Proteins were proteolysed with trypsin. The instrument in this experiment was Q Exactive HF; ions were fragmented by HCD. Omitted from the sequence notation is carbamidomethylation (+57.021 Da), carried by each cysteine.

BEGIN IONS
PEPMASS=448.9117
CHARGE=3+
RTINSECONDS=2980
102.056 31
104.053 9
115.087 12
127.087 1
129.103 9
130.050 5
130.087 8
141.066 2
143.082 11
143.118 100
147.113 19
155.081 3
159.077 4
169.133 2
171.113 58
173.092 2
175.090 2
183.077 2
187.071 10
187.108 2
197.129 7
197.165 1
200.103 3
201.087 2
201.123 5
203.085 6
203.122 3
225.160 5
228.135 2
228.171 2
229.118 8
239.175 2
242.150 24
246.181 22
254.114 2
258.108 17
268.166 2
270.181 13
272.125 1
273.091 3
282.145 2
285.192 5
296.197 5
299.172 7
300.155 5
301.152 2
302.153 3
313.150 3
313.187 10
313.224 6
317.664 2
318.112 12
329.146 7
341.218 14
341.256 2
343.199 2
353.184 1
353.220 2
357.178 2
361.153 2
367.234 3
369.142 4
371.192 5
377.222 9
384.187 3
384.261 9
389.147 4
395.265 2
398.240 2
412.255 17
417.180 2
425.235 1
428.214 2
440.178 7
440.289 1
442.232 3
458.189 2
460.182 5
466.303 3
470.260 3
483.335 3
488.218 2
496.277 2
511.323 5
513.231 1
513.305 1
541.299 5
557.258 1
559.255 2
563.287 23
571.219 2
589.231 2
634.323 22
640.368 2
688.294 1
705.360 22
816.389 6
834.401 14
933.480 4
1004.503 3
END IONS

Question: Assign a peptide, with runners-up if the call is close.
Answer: {"GLVAAVEAADAMVK": "very high"}

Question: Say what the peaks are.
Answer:
y1: 147.113
y2: 246.181
y3: 377.222
y5: 563.287
y5(2+): 282.145
y6: 634.323
y6(2+): 317.664
y7: 705.360
y7(2+): 353.184
y8: 834.401
y9: 933.480
y10: 1004.503
b2: 171.113
b3: 270.181
b4: 341.218
b5: 412.255
b6: 511.323
b7: 640.368
y1-H2O: 129.103
y1-NH3: 130.087
y2-H2O: 228.171
y8-H2O: 816.389
a2: 143.118
a4: 313.224
a5: 384.261
internal-AA-CO: 115.087
internal-AA: 143.082
internal-AD-CO: 159.077
internal-EA-CO: 173.092
internal-AM-CO: 175.090
internal-EA-H2O: 183.077
internal-AD: 187.071
internal-EA: 201.087
internal-VE-CO: 201.123
internal-AM: 203.085
internal-VE: 229.118
internal-VAA: 242.150
internal-EAA-H2O: 254.114
internal-AAD: 258.108
internal-EAA: 272.125
internal-AVE: 300.155
internal-AMV: 302.153
internal-DAM: 318.112
internal-AADA: 329.146
internal-AAVE: 371.192
internal-ADAM: 389.147
internal-DAMV: 417.180
Imm-E: 102.056
Imm-M: 104.053

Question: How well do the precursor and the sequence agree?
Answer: Error in ppm: +1.0 (calculated m/z 448.9112).

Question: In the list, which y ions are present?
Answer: y1, y2, y3, y5, y6, y7, y8, y9 and y10.